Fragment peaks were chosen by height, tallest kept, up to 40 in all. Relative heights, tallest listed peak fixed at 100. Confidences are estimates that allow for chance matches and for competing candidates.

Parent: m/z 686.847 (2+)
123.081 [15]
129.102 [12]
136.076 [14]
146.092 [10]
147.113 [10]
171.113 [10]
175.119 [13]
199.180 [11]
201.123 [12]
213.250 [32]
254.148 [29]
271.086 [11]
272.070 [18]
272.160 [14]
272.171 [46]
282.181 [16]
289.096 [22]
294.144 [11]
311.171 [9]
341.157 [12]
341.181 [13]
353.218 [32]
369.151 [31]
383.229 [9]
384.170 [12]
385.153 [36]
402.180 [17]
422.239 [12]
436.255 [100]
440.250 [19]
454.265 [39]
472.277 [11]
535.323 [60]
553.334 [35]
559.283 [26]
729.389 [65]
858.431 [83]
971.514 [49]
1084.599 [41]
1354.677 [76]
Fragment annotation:
171.113  int(GL)
175.119  y1
201.123  int(LS)
254.148  int(LSA-H2O)
271.086  b2-H2O
272.070  b2-NH3
272.160  int(LSA)
272.171  y2
289.096  b2
384.170  b3-H2O
385.153  b3-NH3
402.180  b3
559.283  y5
729.389  y7
858.431  y8
971.514  y9
1084.599  y10
Candidate: QC(cam)LIEGLSAEPR 99%
Modifications: carbamidomethylation on C2; Intensity explained: 46%; Bond coverage: 7 of 11; Neutral mass: 1371.679 Da; Order not fixed by the main ion series: Q1-C2, G6-L7, S8-E10

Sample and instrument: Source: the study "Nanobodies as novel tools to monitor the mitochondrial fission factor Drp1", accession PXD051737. Species of origin: Homo sapiens. Conditions of this sample: strain: U2OS; material: cell lysate pull-down (bound fraction); extract: nanotrap immunoprecipitation. Protein digestion was performed with trypsin. Run on Q Exactive HF. Fragment peaks have been charge-reduced to 1+ wherever their charge could be determined.